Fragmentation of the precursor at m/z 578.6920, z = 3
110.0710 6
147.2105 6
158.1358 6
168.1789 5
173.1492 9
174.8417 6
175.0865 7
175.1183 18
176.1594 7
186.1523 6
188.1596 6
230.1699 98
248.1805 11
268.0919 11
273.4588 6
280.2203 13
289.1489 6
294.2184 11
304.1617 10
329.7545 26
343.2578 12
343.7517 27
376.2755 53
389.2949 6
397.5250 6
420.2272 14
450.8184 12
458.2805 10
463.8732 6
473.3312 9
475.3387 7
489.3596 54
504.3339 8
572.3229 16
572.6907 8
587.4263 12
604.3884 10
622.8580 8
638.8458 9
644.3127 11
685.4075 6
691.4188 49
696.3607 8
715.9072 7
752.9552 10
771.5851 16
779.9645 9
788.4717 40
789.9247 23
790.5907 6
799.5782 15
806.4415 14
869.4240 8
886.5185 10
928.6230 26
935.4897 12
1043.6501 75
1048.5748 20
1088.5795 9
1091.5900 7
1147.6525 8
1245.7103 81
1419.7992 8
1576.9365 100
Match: (tmt)-K(tmt)VLEDSDLK(tmt) [very high]
Elemental formula: C69[13C]12H139N14[15N]3O23
Share of listed intensity explained: 51%
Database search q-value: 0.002
Precursor neutral mass: 1733.054 Da
Peptide ends: one end was not made by the enzyme
Labelled peaks:
intact tag 230.1699
b1++ 294.2184
b2++ 343.7517
y1 376.2755
y2 489.3596
parent-H2O+++ 572.6907
b1 587.4263
y3 604.3884
y4 691.4188
a3 771.5851
b3 799.5782
y5 806.4415
b4 928.6230
y6 935.4897
b5 1043.6501
y7 1048.5748
b7 1245.7103

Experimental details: Source organism: Canis lupus familiaris. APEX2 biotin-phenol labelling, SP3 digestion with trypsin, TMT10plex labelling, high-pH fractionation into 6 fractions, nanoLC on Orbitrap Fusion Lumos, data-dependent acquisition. The sample: strain: MDCK-II. The peptides come from proteins digested with trypsin. Instrument | Orbitrap Fusion Lumos.